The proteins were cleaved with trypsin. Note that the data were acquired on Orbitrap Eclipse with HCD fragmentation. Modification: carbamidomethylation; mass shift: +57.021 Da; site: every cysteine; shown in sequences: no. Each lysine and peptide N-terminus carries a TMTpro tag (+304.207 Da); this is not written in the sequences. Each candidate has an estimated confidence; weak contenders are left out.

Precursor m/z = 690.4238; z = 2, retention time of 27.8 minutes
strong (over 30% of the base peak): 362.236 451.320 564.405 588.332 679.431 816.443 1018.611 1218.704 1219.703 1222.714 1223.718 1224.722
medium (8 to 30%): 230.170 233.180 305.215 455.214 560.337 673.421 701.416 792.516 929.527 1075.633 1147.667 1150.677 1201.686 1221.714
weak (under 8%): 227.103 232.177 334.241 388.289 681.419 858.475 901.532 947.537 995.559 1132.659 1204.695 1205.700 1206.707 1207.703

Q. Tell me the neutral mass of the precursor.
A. 1378.833 Da. Working: subtract the proton mass 1.00728 from the m/z, then multiply by 2.

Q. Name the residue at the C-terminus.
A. That is lysine (K).

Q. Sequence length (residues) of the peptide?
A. The peptide is 7 residues long.

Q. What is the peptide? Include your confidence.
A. {"GPELDLK": 0.95}

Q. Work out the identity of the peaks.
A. b_5 (816.443), y_2 (564.405), y_1 (451.320), b_1 (362.236), b_3 (588.332), y_6 (1018.611), y_3 (679.431), b_6 (929.527), b_4 (701.416), whole tag (305.215), y_4 (792.516), a_4 (673.421), int PELD (455.214), a_3 (560.337), parent-H2O(2+) (681.419), a_6 (901.532), int PE (227.103), a_1 (334.241)

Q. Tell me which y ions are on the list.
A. y1, y2, y3, y4 and y6.

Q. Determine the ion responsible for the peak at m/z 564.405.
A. The peak at m/z 564.405 comes from y_2, that is, the last 2 residues (LK), charge 1+.

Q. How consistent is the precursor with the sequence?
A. Theoretical m/z 690.4231; mass error +1.0 ppm.

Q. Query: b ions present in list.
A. b1, b3, b4, b5 and b6.